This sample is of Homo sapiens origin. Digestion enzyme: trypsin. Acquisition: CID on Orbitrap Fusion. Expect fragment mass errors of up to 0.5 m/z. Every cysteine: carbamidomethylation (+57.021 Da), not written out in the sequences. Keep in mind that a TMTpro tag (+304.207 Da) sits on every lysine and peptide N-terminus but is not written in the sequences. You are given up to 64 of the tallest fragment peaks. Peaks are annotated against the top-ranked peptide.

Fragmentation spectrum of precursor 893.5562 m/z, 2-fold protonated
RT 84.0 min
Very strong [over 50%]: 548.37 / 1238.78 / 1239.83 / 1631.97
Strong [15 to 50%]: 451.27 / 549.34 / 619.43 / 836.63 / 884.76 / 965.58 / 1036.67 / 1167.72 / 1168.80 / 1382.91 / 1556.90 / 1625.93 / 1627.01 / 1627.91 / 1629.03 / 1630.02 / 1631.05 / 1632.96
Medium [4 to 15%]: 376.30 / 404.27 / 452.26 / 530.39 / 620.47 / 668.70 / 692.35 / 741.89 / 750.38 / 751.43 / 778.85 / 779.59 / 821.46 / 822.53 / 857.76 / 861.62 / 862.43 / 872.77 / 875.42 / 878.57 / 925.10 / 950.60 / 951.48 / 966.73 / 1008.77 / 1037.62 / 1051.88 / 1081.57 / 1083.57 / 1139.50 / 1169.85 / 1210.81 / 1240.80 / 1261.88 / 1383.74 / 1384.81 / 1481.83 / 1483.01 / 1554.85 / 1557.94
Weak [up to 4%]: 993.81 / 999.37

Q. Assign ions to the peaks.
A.
  451.27 y1 +K
  548.37 y2 +P
  619.43 y3 +A
  750.38 y4 +M
  821.46 y5 +A
  950.60 y6 +E
  1382.91 y7 +K
  404.27 b1 +V
  836.63 b2 +K
  965.58 b3 +E
  1036.67 b4 +A
  1167.72 b5 +M
  1238.78 b6 +A
  530.39 y2-H2O
  376.30 a1
  1008.77 a4
  1210.81 a6
  884.76 p-H2O^2
  452.26 y1 iso1
  549.34 y2 iso1
  620.47 y3 iso1
  751.43 y4 iso1
  822.53 y5 iso1
  966.73 b3 iso1
  1037.62 b4 iso1
  1168.80 b5 iso1
  1239.83 b6 iso1
  1383.74 y7 iso1

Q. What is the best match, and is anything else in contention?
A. VKEAMAPK (firm, 99%)

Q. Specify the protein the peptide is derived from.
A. Beta-casein (CSN2, P02666, Bos taurus), residues 113 to 120.

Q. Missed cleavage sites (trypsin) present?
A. 1 in total, after K2.

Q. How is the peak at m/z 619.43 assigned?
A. You are looking at y3 at m/z 619.43, which corresponds to the last 3 residues (APK), charge 1+.

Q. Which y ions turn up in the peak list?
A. y1, y2, y3, y4, y5, y6 and y7.